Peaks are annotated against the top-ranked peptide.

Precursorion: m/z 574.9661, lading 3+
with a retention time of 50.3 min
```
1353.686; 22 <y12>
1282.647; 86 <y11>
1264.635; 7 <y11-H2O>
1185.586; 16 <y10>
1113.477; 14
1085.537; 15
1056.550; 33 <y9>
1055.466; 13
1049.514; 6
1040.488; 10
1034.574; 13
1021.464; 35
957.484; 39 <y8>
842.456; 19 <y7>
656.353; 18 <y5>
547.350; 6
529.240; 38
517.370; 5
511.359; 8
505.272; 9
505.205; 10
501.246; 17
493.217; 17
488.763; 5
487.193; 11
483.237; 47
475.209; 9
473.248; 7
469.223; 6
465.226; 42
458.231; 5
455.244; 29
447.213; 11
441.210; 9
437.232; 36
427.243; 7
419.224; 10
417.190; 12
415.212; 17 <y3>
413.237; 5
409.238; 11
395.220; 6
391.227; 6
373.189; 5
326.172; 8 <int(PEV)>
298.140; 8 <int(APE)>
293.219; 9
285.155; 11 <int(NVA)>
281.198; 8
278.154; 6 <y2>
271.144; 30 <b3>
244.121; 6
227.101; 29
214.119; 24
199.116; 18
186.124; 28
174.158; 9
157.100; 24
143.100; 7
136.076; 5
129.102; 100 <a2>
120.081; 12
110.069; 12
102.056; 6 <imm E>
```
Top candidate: GVNVAPEVDSVLQHMK (almost certain, 99%)
Modifications: none; Calculated mass: 1721.8771 Da; Error: -0.3 ppm; Intensity explained: 38%; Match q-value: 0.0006; Measured neutral mass: 1721.876 Da; Residues whose order the peaks leave open: G1-N3, S10-V11, L12-Q13, M15-K16

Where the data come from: The protease here was trypsin.